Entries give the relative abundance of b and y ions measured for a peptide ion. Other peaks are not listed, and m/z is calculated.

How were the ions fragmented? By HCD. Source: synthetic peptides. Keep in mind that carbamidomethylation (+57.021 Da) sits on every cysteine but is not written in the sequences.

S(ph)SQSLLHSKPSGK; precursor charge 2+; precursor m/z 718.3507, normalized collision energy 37
147.11 9 [y(1)]
204.13 22 [y(2)]
291.17 18 [y(3)]
370.71 8 [y(7)^2]
383.10 7 [b(3)]
388.22 100 [y(4)]
427.25 3 [y(8)^2]
470.13 3 [b(4)]
483.79 3 [y(9)^2]
516.31 19 [y(5)]
527.31 11 [y(10)^2]
583.21 2 [b(5)]
591.34 3 [y(11)^2]
603.35 39 [y(6)]
634.85 5 [y(12)^2]
740.40 55 [y(7)]
853.49 35 [y(8)]
966.57 12 [y(9)]
1048.48 2 [b(9)]
1053.61 37 [y(10)]

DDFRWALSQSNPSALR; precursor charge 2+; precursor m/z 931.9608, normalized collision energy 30
175.12 4 [y(1)]
534.23 2 [b(4)]
543.32 3 [y(5)]
816.93 100 [y(14)^2]
872.46 1 [y(8)]
874.45 17 [y(15)^2]
904.43 1 [b(7)]
959.49 3 [y(9)]
1072.57 2 [y(10)]
1143.61 2 [y(11)]
1320.60 2 [b(11)]
1329.69 3 [y(12)]

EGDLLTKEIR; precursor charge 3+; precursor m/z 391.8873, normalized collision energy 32
175.12 22 [y(1)]
273.17 15 [y(4)^2]
288.20 53 [y(2)]
323.70 37 [y(5)^2]
380.24 31 [y(6)^2]
417.25 72 [y(3)]
436.78 14 [y(7)^2]
494.30 8 [y(8)^2]
500.27 1 [b(9)^2]
522.81 11 [y(9)^2]
545.34 60 [y(4)]
646.39 100 [y(5)]
757.41 1 [b(7)]
759.47 26 [y(6)]
872.56 2 [y(7)]

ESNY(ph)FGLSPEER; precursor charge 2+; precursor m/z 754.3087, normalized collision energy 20
175.12 6 [y(1)]
304.16 4 [y(2)]
530.26 64 [y(4)]
574.15 22 [b(4)]
617.29 100 [y(5)]
646.27 15 [y(10)^2]
721.22 15 [b(5)]
730.37 6 [y(6)]
787.39 59 [y(7)]
891.33 24 [b(7)]
934.46 44 [y(8)]
978.36 5 [b(8)]
1177.49 5 [y(9)]